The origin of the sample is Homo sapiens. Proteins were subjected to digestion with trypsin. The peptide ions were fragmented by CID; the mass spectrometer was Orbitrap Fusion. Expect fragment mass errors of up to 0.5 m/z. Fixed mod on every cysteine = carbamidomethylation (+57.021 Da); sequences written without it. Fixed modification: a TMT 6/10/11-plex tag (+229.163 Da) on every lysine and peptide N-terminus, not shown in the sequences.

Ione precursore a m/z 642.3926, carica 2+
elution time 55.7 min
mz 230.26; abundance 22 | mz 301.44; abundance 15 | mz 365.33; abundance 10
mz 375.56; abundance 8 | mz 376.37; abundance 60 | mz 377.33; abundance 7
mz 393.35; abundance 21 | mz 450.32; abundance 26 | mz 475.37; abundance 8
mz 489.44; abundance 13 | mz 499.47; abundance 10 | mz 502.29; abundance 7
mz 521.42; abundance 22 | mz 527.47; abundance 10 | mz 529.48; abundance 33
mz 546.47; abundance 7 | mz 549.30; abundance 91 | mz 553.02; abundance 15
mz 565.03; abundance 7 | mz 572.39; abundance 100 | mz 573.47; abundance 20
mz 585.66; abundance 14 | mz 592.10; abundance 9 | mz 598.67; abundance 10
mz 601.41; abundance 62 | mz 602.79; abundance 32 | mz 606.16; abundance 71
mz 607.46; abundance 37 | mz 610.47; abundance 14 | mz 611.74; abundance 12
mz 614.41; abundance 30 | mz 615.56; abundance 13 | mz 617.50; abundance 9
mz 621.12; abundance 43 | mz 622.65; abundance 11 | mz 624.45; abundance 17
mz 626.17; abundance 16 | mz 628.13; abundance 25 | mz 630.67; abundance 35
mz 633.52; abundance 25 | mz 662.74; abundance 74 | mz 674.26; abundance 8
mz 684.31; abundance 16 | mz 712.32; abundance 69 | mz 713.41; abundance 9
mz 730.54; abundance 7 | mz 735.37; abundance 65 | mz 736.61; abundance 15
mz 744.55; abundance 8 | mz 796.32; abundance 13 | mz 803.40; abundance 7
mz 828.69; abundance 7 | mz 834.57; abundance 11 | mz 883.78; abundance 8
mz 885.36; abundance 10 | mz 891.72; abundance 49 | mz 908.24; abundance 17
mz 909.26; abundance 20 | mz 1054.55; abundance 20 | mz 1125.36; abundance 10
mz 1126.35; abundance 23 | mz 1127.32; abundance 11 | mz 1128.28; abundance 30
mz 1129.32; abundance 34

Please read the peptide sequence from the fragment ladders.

The 2+ precursor at m/z 642.3926 corresponds to a neutral mass of 1282.771 Da.

y-ion ladder, read starting at the C-terminus, from H2O plus a proton (19.018):
y1 376.37: +357.35 = K(+229.16)
y2 475.37: +99.00 = V
y3 572.39: +97.02 = P
y4 735.37: +162.98 = Y
y5 834.57: +99.20 = V
y6 891.72: +57.15 = G
From the end of the y ladder to the whole peptide (MH+): 392.06 = Y with the terminal +229.16

Start at 1.007 (a proton) and follow the b series from the N-terminus:
b1 393.35: +392.34 = Y with the terminal +229.16
b2 450.32: +56.97 = G
b3 549.30: +98.98 = V
b4 712.32: +163.02 = Y
Beyond the last b ion, up to the whole peptide (MH+, less water): 553.45 = a gap, left open

YGVYPVK matches; calculated mass 1282.769 Da.

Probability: 99%
Annotated peaks: [(365.33, "a_1"), (376.37, "y_1"), (377.33, "y_1 M+1"), (393.35, "b_1"), (450.32, "b_2"), (475.37, "y_2"), (521.42, "a_3"), (549.30, "b_3"), (572.39, "y_3"), (573.47, "y_3 M+1"), (633.52, "p-H2O++"), (712.32, "b_4"), (713.41, "b_4 M+1"), (735.37, "y_4"), (834.57, "y_5"), (891.72, "y_6")]